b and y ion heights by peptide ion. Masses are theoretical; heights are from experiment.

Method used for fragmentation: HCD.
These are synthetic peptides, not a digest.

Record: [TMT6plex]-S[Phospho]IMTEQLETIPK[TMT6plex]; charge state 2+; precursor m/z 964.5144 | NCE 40
mz:376.28 ab:22 (y1) / mz:397.17 ab:10 (b1) / mz:473.33 ab:100 (y2) / mz:586.41 ab:6 (y3) / mz:641.29 ab:4 (b3)
mz:644.37 ab:5 (y9²⁺) / mz:687.46 ab:5 (y4) / mz:816.50 ab:4 (y5) / mz:929.59 ab:2 (y6) / mz:999.44 ab:2 (b6)

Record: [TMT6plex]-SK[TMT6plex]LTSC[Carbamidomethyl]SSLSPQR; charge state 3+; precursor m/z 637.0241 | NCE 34
mz:175.12 ab:67 (y1) / mz:394.28 ab:33 (b3²⁺) / mz:444.80 ab:67 (b4²⁺) / mz:568.33 ab:33 (b6²⁺) / mz:611.85 ab:33 (b7²⁺)
mz:655.36 ab:100 (b8²⁺) / mz:711.90 ab:67 (b9²⁺) / mz:755.42 ab:100 (b10²⁺)

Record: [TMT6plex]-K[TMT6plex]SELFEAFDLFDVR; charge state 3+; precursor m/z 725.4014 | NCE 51
mz:175.12 ab:63 (y1) / mz:274.19 ab:100 (y2) / mz:294.22 ab:5 (b1²⁺) / mz:337.73 ab:7 (b2²⁺) / mz:389.21 ab:2 (y3)
mz:402.26 ab:54 (b3²⁺) / mz:458.80 ab:20 (b4²⁺) / mz:532.33 ab:12 (b5²⁺) / mz:536.28 ab:1 (y4) / mz:587.43 ab:6 (b1)
mz:596.85 ab:16 (b6²⁺) / mz:632.37 ab:4 (b7²⁺) / mz:649.37 ab:10 (y5) / mz:674.46 ab:3 (b2) / mz:763.42 ab:1 (b9²⁺)
mz:764.39 ab:1 (y6) / mz:803.50 ab:9 (b3) / mz:916.59 ab:3 (b4) / mz:1063.66 ab:2 (b5) / mz:1192.70 ab:1 (b6)

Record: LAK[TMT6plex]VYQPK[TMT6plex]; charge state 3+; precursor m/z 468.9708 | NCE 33
mz:185.13 ab:6 (b2) / mz:237.17 ab:12 (y2²⁺) / mz:271.70 ab:11 (b3²⁺) / mz:321.23 ab:2 (b4²⁺) / mz:376.28 ab:22 (y1)
mz:402.76 ab:1 (b5²⁺) / mz:473.33 ab:100 (y2) / mz:542.39 ab:33 (b3) / mz:601.39 ab:9 (y3) / mz:610.89 ab:5 (y6²⁺)
mz:641.45 ab:13 (b4) / mz:646.41 ab:1 (y7²⁺) / mz:764.45 ab:8 (y4) / mz:804.52 ab:5 (b5) / mz:932.58 ab:3 (b6)

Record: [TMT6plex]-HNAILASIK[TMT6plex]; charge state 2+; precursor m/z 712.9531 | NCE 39
mz:367.23 ab:78 (b1) / mz:376.28 ab:82 (y1) / mz:481.27 ab:69 (b2) / mz:489.36 ab:32 (y2) / mz:525.32 ab:4 (b8²⁺)
mz:552.31 ab:100 (b3) / mz:576.39 ab:67 (y3) / mz:647.43 ab:64 (y4) / mz:665.39 ab:86 (b4) / mz:760.51 ab:73 (y5)
mz:778.48 ab:46 (b5) / mz:849.51 ab:41 (b6) / mz:873.60 ab:29 (y6) / mz:936.55 ab:16 (b7) / mz:944.63 ab:21 (y7)
mz:1049.63 ab:7 (b8) / mz:1058.68 ab:36 (y8)

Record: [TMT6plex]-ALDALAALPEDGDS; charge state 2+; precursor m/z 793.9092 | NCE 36
mz:221.08 ab:4 (y2) / mz:301.21 ab:10 (b1) / mz:393.13 ab:5 (y4) / mz:414.29 ab:8 (b2) / mz:522.17 ab:3 (y5)
mz:529.32 ab:38 (b3) / mz:600.36 ab:47 (b4) / mz:619.22 ab:61 (y6) / mz:713.44 ab:58 (b5) / mz:732.30 ab:5 (y7)
mz:784.48 ab:83 (b6) / mz:855.51 ab:100 (b7) / mz:968.60 ab:21 (b8)

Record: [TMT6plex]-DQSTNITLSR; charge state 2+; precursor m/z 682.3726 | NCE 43
mz:175.12 ab:81 (y1) / mz:262.15 ab:20 (y2) / mz:345.20 ab:76 (b1) / mz:375.24 ab:14 (y3) / mz:473.26 ab:33 (b2)
mz:476.28 ab:17 (y4) / mz:560.29 ab:30 (b3) / mz:589.37 ab:9 (y5) / mz:661.34 ab:28 (b4) / mz:703.41 ab:6 (y6)
mz:775.38 ab:100 (b5) / mz:804.46 ab:7 (y7) / mz:888.46 ab:20 (b6) / mz:891.49 ab:11 (y8) / mz:989.51 ab:13 (b7)
mz:1019.55 ab:34 (y9) / mz:1102.59 ab:1 (b8)

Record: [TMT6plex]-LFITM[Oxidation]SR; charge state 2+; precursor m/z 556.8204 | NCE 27
mz:175.12 ab:47 (y1) / mz:262.15 ab:14 (y2) / mz:343.25 ab:100 (b1) / mz:490.32 ab:30 (b2) / mz:510.23 ab:15 (y4)
mz:603.41 ab:45 (b3) / mz:623.32 ab:23 (y5) / mz:704.45 ab:27 (b4) / mz:770.39 ab:56 (y6) / mz:851.49 ab:23 (b5)
mz:938.52 ab:15 (b6)

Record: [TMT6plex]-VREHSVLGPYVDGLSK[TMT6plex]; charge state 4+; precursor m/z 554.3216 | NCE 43
mz:307.69 ab:2 (b3²⁺) / mz:329.24 ab:2 (b1) / mz:369.89 ab:1 (b8³⁺) / mz:376.22 ab:5 (b4²⁺) / mz:376.28 ab:42 (y1)
mz:419.74 ab:39 (b5²⁺) / mz:463.31 ab:100 (y2) / mz:469.27 ab:39 (b6²⁺) / mz:485.34 ab:2 (b2) / mz:525.82 ab:27 (b7²⁺)
mz:576.39 ab:6 (y3) / mz:602.85 ab:15 (b9²⁺) / mz:614.38 ab:2 (b3) / mz:633.41 ab:11 (y4) / mz:684.39 ab:15 (b10²⁺)
mz:748.44 ab:8 (y5) / mz:751.44 ab:2 (b4) / mz:791.43 ab:3 (b12²⁺) / mz:819.94 ab:1 (b13²⁺) / mz:838.47 ab:2 (b5)
mz:937.54 ab:3 (b6) / mz:1050.63 ab:2 (b7) / mz:1107.65 ab:5 (b8)

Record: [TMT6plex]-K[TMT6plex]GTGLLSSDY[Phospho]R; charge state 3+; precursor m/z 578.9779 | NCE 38
mz:175.12 ab:9 (y1) / mz:294.22 ab:3 (b1²⁺) / mz:322.73 ab:2 (b2²⁺) / mz:373.25 ab:6 (b3²⁺) / mz:401.76 ab:14 (b4²⁺)
mz:418.15 ab:98 (y2) / mz:458.31 ab:28 (b5²⁺) / mz:514.85 ab:24 (b6²⁺) / mz:533.18 ab:2 (y3) / mz:558.36 ab:14 (b7²⁺)
mz:587.43 ab:1 (b1) / mz:601.88 ab:5 (b8²⁺) / mz:620.21 ab:4 (y4) / mz:659.39 ab:100 (b9²⁺) / mz:707.24 ab:12 (y5)
mz:780.91 ab:11 (b10²⁺) / mz:802.52 ab:2 (b4) / mz:820.32 ab:6 (y6) / mz:915.60 ab:2 (b5) / mz:933.41 ab:1 (y7)
mz:990.43 ab:3 (y8) / mz:1091.48 ab:1 (y9) / mz:1148.50 ab:3 (y10)

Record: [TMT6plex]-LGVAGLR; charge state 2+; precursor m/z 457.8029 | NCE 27
mz:175.12 ab:100 (y1) / mz:343.25 ab:35 (b1) / mz:345.22 ab:3 (y3) / mz:400.28 ab:6 (b2) / mz:416.26 ab:6 (y4)
mz:499.34 ab:24 (b3) / mz:515.33 ab:3 (y5) / mz:570.38 ab:29 (b4) / mz:572.35 ab:53 (y6) / mz:627.40 ab:76 (b5)
mz:740.49 ab:56 (b6)